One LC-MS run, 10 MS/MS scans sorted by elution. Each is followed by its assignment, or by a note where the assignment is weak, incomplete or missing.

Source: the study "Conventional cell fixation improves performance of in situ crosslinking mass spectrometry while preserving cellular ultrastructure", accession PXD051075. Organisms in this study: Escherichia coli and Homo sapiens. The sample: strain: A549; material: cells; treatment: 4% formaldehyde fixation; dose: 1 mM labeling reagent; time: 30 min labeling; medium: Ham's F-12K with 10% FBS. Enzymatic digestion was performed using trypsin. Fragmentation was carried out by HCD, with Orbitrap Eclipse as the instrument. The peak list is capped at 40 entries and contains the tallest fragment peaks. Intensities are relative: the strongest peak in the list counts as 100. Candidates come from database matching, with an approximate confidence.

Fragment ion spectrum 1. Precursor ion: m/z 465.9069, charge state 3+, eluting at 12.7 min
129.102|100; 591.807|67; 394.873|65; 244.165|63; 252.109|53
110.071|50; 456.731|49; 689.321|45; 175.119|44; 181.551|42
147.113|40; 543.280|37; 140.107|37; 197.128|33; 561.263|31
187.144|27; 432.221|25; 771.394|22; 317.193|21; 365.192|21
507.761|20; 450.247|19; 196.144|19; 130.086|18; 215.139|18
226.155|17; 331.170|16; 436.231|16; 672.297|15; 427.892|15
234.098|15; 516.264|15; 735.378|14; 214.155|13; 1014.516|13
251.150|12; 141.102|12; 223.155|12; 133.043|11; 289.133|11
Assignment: GGHIAK[Propionyl]DC[Carbamidomethyl]KEPK, 80% / GGHIAKDC[Carbamidomethyl]K[Propionyl]EPK, 5%
Positional isomers that this scan does not fully resolve.
Fragment assignments (best match): 129.102 y1-H2O, 244.165 y2, 252.109 b3, 110.071 H immonium, 147.113 y1, 365.192 b4, 130.086 y1-NH3, 226.155 y2-H2O, 331.170 y5^2, 436.231 b5, 427.892 y10^3, 234.098 b3-H2O, 516.264 y8^2, 735.378 b7, 133.043 C(cam) immonium

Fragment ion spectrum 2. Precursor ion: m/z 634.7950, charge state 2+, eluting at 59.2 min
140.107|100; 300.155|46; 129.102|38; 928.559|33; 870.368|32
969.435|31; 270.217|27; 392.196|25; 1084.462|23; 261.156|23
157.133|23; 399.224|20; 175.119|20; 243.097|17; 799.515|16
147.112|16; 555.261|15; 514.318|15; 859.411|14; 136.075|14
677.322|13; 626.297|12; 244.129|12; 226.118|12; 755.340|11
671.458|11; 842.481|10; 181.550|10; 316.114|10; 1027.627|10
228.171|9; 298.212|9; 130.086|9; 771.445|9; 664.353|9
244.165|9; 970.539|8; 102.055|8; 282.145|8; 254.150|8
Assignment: K[Propionyl]DVDEAYMNK, 65% / [Propionyl]-KDVDEAYMNK, 25%
Positional isomers that this scan does not fully resolve.
Fragment assignments (best match): 300.155 b2, 129.102 y1-H2O, 870.368 y7, 969.435 y8, 392.196 y3, 1084.462 y9, 261.156 y2, 157.133 a1, 399.224 b3, 147.112 y1, 555.261 y4, 136.075 Y immonium, 626.297 y5, 244.129 y2-NH3, 755.340 y6, 316.114 internal DEA, 130.086 y1-NH3, 102.055 E immonium, 282.145 b2-H2O

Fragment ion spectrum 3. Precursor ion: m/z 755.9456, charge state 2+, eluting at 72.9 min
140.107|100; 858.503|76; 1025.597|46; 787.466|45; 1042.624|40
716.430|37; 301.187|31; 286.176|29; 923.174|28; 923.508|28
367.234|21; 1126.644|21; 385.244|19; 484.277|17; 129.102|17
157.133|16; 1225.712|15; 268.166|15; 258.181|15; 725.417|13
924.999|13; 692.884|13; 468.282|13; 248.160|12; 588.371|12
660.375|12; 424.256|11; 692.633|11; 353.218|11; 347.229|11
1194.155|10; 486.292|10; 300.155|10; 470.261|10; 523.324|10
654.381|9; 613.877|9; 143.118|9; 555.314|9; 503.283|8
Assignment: K[Propionyl]TVTPAK[Propionyl]AVTTPGK, 40%
Fragment assignments: 1025.597 y10, 301.187 y3, 286.176 b2, 367.234 b3-H2O, 1126.644 y11, 385.244 b3, 129.102 y1-H2O, 157.133 a1, 1225.712 y12, 268.166 b2-H2O, 258.181 a2, 468.282 b4-H2O, 424.256 internal PAK[Propionyl]A, 353.218 internal PAK[Propionyl], 486.292 b4, 300.155 internal TTP, 523.324 internal PAK[Propionyl]AV, 654.381 b6, 555.314 y11-NH3^2, 503.283 y5

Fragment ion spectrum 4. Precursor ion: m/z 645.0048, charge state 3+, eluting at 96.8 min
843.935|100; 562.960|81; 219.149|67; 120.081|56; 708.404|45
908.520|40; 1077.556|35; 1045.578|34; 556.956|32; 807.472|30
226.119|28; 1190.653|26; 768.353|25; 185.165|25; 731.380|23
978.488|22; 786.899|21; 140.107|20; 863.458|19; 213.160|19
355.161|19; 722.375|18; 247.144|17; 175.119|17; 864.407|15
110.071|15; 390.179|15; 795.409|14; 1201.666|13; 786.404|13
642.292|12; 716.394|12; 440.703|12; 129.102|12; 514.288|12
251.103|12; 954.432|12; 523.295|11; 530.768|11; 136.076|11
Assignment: FVPQEMGVHTVSVK[Propionyl]YR, 80%
Fragment assignments: 843.935 y14^2, 562.960 y14^3, 219.149 a2, 120.081 F immonium, 708.404 y5, 908.520 y7, 1045.578 y8, 807.472 y6, 226.119 internal PQ, 731.380 y12^2, 786.899 y13-NH3^2, 355.161 internal PQE, 722.375 y12-H2O^2, 247.144 b2, 175.119 y1, 110.071 H immonium, 795.409 y13^2, 1201.666 y10, 786.404 y13-H2O^2, 642.292 internal PQEMGV, 514.288 y8-H2O^2, 523.295 y8^2, 136.076 Y immonium

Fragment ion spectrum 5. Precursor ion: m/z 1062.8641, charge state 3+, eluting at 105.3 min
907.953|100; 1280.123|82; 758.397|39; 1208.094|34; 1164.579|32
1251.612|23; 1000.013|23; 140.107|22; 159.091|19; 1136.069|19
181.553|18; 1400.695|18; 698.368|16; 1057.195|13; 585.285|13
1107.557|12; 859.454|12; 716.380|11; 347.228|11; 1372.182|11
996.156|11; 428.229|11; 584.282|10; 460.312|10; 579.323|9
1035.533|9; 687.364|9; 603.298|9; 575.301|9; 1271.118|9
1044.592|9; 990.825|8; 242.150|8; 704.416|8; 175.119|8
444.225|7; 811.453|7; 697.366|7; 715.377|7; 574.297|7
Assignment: LSWGK[Propionyl]GSSGGSGAK[Propionyl]PSDAASEAARPATSTLNR, 40%
Fragment assignments: 907.953 y18^2, 1280.123 y27^2, 758.397 y15^2, 1208.094 y25^2, 1251.612 y26^2, 1000.013 y19^2, 159.091 W immonium, 1136.069 y23^2, 1400.695 y29^2, 1057.195 prec-NH3^3, 1107.557 y22^2, 1372.182 y28^2, 996.156 y30^3, 428.229 internal WGK[Propionyl], 579.323 y11^2, 1035.533 y20^2, 687.364 y13^2, 1271.118 y27-H2O^2, 242.150 internal GK[Propionyl], 175.119 y1, 444.225 b4

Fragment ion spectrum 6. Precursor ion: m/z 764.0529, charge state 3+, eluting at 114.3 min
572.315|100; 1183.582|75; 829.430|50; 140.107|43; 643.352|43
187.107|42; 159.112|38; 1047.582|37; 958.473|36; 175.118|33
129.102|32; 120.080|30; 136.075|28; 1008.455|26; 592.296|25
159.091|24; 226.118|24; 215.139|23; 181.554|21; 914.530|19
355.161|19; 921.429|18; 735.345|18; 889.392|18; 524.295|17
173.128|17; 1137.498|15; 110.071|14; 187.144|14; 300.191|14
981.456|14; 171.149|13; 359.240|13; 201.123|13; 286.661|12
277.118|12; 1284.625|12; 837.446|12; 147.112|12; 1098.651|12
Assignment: SVLSSGYQK[Propionyl]TPQEWAPQTAR, 40%
Fragment assignments: 572.315 y5, 1183.582 y10, 829.430 y7, 643.352 y6, 187.107 b2, 159.112 a2, 958.473 y8, 175.118 y1, 136.075 Y immonium, 592.296 y10^2, 159.091 W immonium, 226.118 internal PQ, 355.161 internal PQE, 173.128 internal LS-CO, 300.191 b3, 201.123 internal LS, 286.661 y5^2, 1284.625 y11

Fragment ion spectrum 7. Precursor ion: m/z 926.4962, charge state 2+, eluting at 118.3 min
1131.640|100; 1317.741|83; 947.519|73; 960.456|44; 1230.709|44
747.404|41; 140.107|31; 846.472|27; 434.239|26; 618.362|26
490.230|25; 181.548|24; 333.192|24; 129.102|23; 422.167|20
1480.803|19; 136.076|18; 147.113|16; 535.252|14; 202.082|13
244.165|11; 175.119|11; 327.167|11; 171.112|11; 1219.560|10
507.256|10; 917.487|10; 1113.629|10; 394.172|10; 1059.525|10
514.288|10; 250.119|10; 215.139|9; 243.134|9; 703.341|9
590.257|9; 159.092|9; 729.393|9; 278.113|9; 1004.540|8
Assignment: IGSNYSVK[Propionyl]TVEK[Propionyl]TWK, 90%
Precursor error: +0.0 ppm
Fragment assignments: 1131.640 y8, 1317.741 y10, 947.519 y7, 1230.709 y9, 747.404 y5, 846.472 y6, 434.239 y3, 618.362 y4, 333.192 y2, 129.102 y1-H2O, 422.167 internal GSNY, 1480.803 y11, 136.076 Y immonium, 147.113 y1, 535.252 b5, 202.082 internal SN, 171.112 b2, 507.256 a5, 917.487 prec-H2O^2, 1113.629 y8-H2O, 514.288 internal K[Propionyl]TVE, 250.119 internal NY-CO, 703.341 b7-H2O, 159.092 W immonium, 729.393 y5-H2O, 278.113 internal NY

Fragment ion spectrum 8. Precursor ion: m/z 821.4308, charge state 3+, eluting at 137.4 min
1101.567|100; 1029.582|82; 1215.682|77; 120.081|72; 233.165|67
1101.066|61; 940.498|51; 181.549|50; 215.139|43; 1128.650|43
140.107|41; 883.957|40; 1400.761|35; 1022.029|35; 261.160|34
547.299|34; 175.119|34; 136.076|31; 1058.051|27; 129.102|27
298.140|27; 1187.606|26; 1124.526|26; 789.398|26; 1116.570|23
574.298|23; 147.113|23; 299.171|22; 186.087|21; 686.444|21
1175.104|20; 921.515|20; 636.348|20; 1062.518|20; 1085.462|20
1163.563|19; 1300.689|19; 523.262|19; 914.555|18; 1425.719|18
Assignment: IFSAYIK[Propionyl]EVEERPAPTPWGSK via the M+1 peak, 35%
Fragment assignments: 1101.567 y19^2+i, 120.081 F immonium, 233.165 a2, 1101.066 y19^2, 883.957 y15^2, 1022.029 y17^2, 261.160 b2, 136.076 Y immonium, 129.102 y1-H2O, 574.298 y5, 147.113 y1

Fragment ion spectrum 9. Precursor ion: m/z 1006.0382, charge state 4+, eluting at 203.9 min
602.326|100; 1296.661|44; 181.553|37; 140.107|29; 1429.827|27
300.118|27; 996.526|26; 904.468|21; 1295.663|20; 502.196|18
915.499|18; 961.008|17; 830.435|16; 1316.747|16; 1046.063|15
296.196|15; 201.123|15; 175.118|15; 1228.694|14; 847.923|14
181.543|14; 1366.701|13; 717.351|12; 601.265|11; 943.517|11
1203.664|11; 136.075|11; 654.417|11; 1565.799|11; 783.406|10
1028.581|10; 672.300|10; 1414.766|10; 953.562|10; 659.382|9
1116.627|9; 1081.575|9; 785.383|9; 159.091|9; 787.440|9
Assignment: LSIYNALK[Carbamidomethyl]KDLLPSDMAVALLEAQAGTGHIIDPATSAR, 20% / LSIYNALKK[Carbamidomethyl]DLLPSDMAVALLEAQAGTGHIIDPATSAR, 20%
Positional isomers that this scan does not fully resolve.
Fragment assignments (best match): 602.326 y6, 1296.661 y26^2, 1429.827 b12, 300.118 internal PSD, 996.526 y20^2, 904.468 y18^2, 1295.663 y13, 502.196 internal PSDMA, 961.008 y19^2, 830.435 y8, 1316.747 b11, 1046.063 y21^2, 296.196 b3-H2O, 201.123 b2, 175.118 y1, 847.923 y17^2, 1366.701 y14, 717.351 y7, 601.265 internal PSDMAV, 943.517 y9, 1203.664 b10, 136.075 Y immonium, 1565.799 y16, 783.406 y16^2, 1081.575 y22^2

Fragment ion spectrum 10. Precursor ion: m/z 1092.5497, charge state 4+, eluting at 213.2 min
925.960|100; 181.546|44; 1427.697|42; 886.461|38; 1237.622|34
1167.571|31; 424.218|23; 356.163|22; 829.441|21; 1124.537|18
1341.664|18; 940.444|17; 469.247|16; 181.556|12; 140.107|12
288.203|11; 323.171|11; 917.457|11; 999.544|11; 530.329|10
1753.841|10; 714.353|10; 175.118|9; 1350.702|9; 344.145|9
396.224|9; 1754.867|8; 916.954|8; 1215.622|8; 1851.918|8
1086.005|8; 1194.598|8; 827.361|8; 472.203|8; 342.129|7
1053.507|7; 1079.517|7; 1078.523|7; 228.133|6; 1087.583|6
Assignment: C[Pyro-carbamidomethyl]LVIDDQLNILPISSHVATMEALPPQTPDESLGPSDLELR, 40%
Fragment assignments: 925.960 y17^2, 1427.697 y13, 886.461 y8, 1167.571 b10, 424.218 internal PPQT, 356.163 b3, 829.441 y7, 940.444 b8, 469.247 b4, 288.203 y2, 323.171 internal PPQ, 917.457 y17-H2O^2+i, 999.544 y9, 530.329 y4, 714.353 y13^2, 175.118 y1, 344.145 internal IDD, 916.954 y17-H2O^2, 1215.622 y11, 827.361 b7, 472.203 internal IDDQ, 342.129 internal PDE, 228.133 internal LN